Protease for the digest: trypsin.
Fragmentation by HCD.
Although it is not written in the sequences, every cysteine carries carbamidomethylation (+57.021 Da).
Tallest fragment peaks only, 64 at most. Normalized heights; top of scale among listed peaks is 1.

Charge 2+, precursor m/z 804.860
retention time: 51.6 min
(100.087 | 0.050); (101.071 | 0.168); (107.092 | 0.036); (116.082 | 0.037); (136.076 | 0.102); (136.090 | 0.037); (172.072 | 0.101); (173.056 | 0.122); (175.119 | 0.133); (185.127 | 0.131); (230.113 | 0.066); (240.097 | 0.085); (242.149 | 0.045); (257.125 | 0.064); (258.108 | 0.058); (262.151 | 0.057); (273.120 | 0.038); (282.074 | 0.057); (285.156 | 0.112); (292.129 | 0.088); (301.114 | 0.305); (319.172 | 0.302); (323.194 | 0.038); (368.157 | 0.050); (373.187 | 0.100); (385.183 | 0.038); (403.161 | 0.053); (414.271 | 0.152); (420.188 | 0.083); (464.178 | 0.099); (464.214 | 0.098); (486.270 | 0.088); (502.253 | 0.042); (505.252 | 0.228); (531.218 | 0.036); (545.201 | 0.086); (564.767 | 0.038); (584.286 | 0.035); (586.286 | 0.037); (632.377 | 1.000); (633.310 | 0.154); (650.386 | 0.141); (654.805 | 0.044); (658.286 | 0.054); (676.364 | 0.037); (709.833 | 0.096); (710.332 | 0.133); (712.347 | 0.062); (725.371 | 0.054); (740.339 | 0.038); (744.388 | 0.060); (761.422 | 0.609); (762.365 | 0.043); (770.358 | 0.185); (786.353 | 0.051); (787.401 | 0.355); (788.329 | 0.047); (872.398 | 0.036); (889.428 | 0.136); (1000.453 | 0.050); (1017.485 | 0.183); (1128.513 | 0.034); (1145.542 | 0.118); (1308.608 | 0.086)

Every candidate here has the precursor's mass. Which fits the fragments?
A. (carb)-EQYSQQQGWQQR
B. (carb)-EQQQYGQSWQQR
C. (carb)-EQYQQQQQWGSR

The peptide is (carb)-EQYQQQQQWGSR (C).

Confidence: 99%
Fragment ions: 301.114 = b2 | 319.172 = y3 | 505.252 = y4 | 1017.485 = y8 | 101.071 = imm(Q) | 633.310 = y5 | 889.428 = y7 | 710.332 = y11-H2O++ iso1 | 175.119 = y1 | 173.056 = b1 | 1145.542 = y9 | 136.076 = imm(Y) | 464.178 = b3 | 709.833 = y11-H2O++ | 1308.608 = y10 | 420.188 = internal QYQ | 262.151 = y2 | 1000.453 = y8-NH3 | 654.805 = y10++ | 564.767 = y9-NH3++ | 385.183 = internal QQQ | 273.120 = a2 | 872.398 = y7-NH3 | 1128.513 = y9-NH3